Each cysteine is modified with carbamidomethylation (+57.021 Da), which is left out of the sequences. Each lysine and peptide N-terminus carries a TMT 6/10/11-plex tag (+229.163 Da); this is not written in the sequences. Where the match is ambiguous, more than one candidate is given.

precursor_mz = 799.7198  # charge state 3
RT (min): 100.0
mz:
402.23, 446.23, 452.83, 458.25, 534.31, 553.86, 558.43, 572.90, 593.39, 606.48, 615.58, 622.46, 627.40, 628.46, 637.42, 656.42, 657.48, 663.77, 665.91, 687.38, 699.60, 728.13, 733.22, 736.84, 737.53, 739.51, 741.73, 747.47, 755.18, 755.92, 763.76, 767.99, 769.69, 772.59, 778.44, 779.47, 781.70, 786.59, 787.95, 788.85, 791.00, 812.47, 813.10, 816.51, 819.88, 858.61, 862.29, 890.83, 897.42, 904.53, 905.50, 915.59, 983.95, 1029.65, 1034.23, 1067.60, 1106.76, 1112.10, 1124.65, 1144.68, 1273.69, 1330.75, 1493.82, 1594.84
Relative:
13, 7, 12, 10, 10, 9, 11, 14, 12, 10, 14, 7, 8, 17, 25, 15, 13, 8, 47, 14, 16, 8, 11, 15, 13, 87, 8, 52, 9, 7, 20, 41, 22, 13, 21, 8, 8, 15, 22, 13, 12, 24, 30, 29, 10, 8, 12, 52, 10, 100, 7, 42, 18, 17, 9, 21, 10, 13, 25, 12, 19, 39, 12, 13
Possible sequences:
1. GASLEEVNDEGYTPLM[Oxidation]EAAR 99%
PTMs: oxidation on M16
Molecular formula: C98[13C]4H162N25[15N]O38S
Monoisotopic mass: 2396.1369 Da
Error: +0.3 ppm
Explained intensity: 48%
From protein: Ankyrin repeat domain-containing protein 17 (ANKRD17, O75179)
Residues: 490-509
Species: Homo sapiens
Precursor neutral mass: 2396.138 Da
Residues the ladder does not order: G1-L4, P14-L15, E17-A19
Peak assignments: 402.23 is y7(2+); 446.23 is y4; 452.83 is y8(2+); 534.31 is y9(2+); 553.86 is y10-H2O(2+); 558.43 is b4; 593.39 is y5; 627.40 is y11(2+); 628.46 is b10-H2O(2+); 637.42 is b10(2+); 665.91 is b11(2+); 687.38 is b5; 747.47 is b12(2+); 816.51 is b6; 904.53 is y8; 905.50 is y8 13C; 915.59 is b7; 1029.65 is b8; 1067.60 is y9; 1112.10 is b19(2+); 1124.65 is y10; 1144.68 is b9; 1273.69 is b10; 1330.75 is b11; 1493.82 is b12; 1594.84 is b13

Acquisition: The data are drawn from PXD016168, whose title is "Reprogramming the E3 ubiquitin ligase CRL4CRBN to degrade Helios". The sample originates from Homo sapiens. Experimental condition: run type: fraction series; strain: Jurkat; material: cells; health: T-cell acute lymphoblastic leukemia cell line; time: 4 hours; tmt channels: vehicle (DMSO) x3, ALV1 1 µM, ALV2 1 µM; fraction: 18. The enzyme used for digestion was trypsin. Mass spectrometer: Orbitrap Fusion Lumos. Fragmentation method: CID. Fragment masses are of low resolution, good to about 0.5 m/z.